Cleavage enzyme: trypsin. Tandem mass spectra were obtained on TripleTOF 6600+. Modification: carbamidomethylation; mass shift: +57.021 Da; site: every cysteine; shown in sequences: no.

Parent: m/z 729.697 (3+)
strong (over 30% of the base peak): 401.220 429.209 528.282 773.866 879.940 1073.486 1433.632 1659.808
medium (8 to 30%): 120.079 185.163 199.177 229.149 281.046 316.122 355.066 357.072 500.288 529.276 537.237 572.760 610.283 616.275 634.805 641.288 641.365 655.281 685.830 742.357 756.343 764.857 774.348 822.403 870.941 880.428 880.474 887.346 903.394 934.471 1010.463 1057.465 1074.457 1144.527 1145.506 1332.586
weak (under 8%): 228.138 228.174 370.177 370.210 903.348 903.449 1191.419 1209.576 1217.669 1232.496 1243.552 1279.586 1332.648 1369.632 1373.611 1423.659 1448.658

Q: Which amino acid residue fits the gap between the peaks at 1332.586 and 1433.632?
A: Here the gap is 101.046, a match for threonine (T) with its residue mass of 101.048.

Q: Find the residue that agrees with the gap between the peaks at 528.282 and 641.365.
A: Difference 113.083, in line with leucine or isoleucine (L/I) (residue mass 113.084).

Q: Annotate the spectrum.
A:
m/z 641.288: y5
m/z 903.348: y7
m/z 1073.486: y9
m/z 537.237: y9++
m/z 1144.527: y10
m/z 572.760: y10++
m/z 616.275: y11++
m/z 1332.586: y12
m/z 1433.632: y13
m/z 773.866: y14++
m/z 1659.808: y15
m/z 879.940: y16++
m/z 429.209: b4
m/z 528.282: b5
m/z 641.365: b6
m/z 1369.632: y13-CH4SO
m/z 764.857: y14-H2O++
m/z 870.941: y16-H2O++
m/z 401.220: a4
m/z 500.288: a5
m/z 120.079: Imm-F

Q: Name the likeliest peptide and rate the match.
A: [-17.0265]-QFGLVILTTSAGIM[+15.9949]DHEEAR
How sure: almost certain, 99%

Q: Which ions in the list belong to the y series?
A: y5, y7, y9, y10, y11, y12, y13, y14, y15 and y16.

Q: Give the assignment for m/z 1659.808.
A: At m/z 1659.808: y15, corresponding to the last 15 residues (ILTTSAGIMDHEEAR), charge 1+.

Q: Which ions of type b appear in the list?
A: b4, b5 and b6.

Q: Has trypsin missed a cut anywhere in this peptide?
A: Missed cleavages: none.